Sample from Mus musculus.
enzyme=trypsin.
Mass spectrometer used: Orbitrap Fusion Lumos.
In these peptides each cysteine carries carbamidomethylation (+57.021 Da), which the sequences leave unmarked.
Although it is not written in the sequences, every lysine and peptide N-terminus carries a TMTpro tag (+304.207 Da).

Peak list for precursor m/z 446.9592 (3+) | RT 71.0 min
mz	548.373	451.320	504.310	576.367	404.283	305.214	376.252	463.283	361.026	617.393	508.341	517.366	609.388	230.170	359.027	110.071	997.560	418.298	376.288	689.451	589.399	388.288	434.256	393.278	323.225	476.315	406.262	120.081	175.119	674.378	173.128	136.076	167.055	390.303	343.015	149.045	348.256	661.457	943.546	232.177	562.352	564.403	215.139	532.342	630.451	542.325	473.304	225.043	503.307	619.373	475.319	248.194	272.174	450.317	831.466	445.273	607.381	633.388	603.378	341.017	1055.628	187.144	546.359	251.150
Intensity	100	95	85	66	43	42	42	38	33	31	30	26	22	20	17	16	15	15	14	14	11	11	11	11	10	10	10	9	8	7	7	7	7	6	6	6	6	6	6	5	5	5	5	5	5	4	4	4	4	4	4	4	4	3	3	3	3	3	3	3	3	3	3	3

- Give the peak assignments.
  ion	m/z
y1	451.320
y2	508.341
y3	609.388
b1	376.252
b2	504.310
b3	617.393
y6-H2O 2+	473.304
a1	348.256
a2	476.315
a3	589.399
tag ion	305.214

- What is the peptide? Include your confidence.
  AQILTGK [98%]